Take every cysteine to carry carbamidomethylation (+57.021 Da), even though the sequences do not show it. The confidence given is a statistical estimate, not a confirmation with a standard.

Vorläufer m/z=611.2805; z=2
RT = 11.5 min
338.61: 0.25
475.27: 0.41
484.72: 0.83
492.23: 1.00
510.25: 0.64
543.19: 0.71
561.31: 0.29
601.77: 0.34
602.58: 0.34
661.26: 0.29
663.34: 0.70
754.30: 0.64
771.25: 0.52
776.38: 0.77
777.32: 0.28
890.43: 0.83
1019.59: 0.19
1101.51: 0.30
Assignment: MAENNTSGEIR (fairly confident, 90%)
Modifications: none | Chemical formula: C47H80N16O20S | Monoisotopic mass: 1220.5456 Da | Error: +0.7 ppm | Share of listed intensity explained: 38% | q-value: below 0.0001 | From protein: TPM domain-containing protein (Fjoh_1890, A5FIP5) | Protein's organism: Flavobacterium johnsoniae | Order not shown by the fragments: M1-A2, N5-T6, S7-R11
Fragment ions: {"510.25": "y9++", "543.19": "b5-NH3", "561.31": "y5", "661.26": "b6", "776.38": "y7", "890.43": "y8"}

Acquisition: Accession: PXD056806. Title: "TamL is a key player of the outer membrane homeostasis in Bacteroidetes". In terms of species, the sample is from Flavobacterium johnsoniae. Digested with trypsin. Instrument: timsTOF Pro.